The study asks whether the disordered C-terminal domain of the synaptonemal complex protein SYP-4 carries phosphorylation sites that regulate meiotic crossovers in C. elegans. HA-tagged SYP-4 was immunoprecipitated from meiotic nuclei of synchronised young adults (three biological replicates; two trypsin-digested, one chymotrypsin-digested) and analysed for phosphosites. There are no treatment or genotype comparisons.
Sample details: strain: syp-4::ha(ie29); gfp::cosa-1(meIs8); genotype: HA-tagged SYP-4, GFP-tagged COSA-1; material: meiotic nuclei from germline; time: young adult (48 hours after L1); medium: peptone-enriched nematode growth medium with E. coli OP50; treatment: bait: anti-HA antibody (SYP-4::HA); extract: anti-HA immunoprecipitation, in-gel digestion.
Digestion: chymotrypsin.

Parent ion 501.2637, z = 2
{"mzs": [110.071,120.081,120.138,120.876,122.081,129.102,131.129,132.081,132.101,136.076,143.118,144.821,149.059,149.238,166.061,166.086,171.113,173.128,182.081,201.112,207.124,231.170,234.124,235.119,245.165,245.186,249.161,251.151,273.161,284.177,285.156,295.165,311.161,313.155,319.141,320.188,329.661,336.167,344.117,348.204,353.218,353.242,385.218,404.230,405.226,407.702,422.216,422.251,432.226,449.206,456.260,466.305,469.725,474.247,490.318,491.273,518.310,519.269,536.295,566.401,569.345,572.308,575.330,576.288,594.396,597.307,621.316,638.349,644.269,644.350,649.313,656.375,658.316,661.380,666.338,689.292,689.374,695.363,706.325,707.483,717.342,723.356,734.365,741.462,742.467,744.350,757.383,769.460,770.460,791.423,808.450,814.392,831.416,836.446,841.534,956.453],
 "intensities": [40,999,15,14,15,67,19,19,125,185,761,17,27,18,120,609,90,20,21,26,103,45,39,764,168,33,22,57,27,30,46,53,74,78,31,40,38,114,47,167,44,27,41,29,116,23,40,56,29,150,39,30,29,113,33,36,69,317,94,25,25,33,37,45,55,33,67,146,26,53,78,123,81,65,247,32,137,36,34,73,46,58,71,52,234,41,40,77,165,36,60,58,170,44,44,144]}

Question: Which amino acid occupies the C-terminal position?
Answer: F, that is, phenylalanine.

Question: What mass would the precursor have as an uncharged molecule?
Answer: Neutral mass = 2 × (m/z − 1.00728) = 1000.513 Da.

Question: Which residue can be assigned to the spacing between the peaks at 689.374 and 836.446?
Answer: gap=147.072; residue=phenylalanine (F); residue mass=147.068

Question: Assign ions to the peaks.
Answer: imm F at 120.08, a2 at 143.12, y1 at 166.09, int(PHLGN) at 519.27, int(PHLGNF) at 666.34, y7 at 831.42, int(IPH) at 348.20, b7 at 689.37, b4 at 405.23, b2 at 171.11, y2 at 313.16, y6 at 734.37, b5 at 518.31, a7 at 661.38, a8 at 808.45, y7-NH3 at 814.39, int(LGN) at 285.16, y6-NH3 at 717.34, b8 at 836.45, int(HLGN) at 422.22, imm H at 110.07, b6 at 575.33, y5 at 597.31, a5 at 490.32, int(GNF) at 319.14, int(LGNF) at 432.23, y7-NH3++ at 407.70

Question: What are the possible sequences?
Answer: GIPHLGNFF, very strong

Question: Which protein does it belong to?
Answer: Tryptophan--tRNA ligase, mitochondrial (prx-10, C0HKD6), residues 41 to 49.

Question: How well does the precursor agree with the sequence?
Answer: The error is -0.2 ppm relative to the theoretical m/z of 501.2638.

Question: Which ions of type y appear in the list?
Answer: y1, y2, y5, y6 and y7.

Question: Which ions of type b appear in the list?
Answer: b2, b4, b5, b6, b7 and b8.